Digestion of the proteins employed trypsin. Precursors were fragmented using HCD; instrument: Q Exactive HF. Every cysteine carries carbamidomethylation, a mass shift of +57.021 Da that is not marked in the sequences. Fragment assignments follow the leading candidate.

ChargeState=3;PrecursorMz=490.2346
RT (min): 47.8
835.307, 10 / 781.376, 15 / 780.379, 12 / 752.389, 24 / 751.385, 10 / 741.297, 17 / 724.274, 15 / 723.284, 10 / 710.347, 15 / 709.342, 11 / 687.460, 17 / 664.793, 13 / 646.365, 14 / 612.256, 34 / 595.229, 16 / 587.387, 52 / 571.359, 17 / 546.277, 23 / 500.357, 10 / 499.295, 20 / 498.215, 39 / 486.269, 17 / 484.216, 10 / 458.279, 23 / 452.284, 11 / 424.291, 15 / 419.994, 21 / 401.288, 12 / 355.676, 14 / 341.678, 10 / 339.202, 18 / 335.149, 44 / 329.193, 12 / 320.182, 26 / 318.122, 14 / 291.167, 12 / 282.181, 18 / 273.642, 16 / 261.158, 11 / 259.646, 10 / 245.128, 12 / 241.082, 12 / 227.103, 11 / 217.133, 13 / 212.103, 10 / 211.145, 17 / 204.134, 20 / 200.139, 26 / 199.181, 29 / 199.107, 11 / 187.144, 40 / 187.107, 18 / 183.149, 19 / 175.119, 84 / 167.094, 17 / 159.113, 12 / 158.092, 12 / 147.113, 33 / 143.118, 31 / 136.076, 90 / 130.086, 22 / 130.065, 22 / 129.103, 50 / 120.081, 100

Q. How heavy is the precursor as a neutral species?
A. Neutral mass = 3 × (m/z − 1.00728) = 1467.682 Da.

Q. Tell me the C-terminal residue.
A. Arginine, i.e. R.

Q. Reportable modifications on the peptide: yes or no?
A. Negative.

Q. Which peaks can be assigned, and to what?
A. imm F 120.081, imm Y 136.076, y_1-NH3 158.092, y_1 175.119, a_2 217.133, b_2 245.128, int(PLA) 282.181, y_2-NH3 318.122, y_2 335.149, int(PLAG) 339.202, int(PLAGL) 452.284, b_5 486.269, y_3 498.215, y_4-NH3 595.229, y_4 612.256, y_5-H2O 723.284, y_5-NH3 724.274, y_5 741.297

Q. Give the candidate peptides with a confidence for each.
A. FPLAGLEENYCR
Posterior probability: 99%

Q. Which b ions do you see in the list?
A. b2 and b5.

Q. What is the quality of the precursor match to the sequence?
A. Error +0.2 ppm vs. calculated m/z 490.2345.

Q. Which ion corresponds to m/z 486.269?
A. The peak at m/z 486.269 comes from b_5, that is, the first 5 residues (FPLAG), charge 1+.